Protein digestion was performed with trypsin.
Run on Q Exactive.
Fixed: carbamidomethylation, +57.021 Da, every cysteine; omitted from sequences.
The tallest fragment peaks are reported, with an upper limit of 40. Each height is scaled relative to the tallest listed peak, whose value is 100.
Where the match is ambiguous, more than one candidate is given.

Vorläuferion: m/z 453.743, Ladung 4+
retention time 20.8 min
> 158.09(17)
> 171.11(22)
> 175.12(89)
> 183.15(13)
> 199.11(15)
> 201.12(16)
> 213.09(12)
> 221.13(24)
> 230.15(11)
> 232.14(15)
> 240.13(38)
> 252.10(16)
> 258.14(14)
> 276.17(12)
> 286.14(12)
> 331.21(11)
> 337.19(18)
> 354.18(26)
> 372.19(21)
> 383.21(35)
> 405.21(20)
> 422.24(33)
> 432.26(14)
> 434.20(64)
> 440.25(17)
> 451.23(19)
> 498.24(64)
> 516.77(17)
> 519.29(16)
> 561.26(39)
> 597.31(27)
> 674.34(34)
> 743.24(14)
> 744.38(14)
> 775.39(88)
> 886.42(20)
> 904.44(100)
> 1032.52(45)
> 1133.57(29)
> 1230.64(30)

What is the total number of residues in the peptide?
Its length is 15 residues.

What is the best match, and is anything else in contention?
  EKNPLPTKETIEQER (0.99)

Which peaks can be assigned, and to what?
158.09 y1-NH3, 171.11 internal PT-CO, 175.12 y1, 199.11 internal PT, 230.15 a2, 240.13 b2-H2O, 258.14 b2, 354.18 b3-H2O, 372.19 b3, 422.24 internal NPLP, 451.23 b4-H2O, 516.77 y8²⁺, 519.29 b9²⁺, 561.26 y4, 674.34 y5, 775.39 y6, 886.42 y7-H2O, 904.44 y7, 1032.52 y8, 1133.57 y9, 1230.64 y10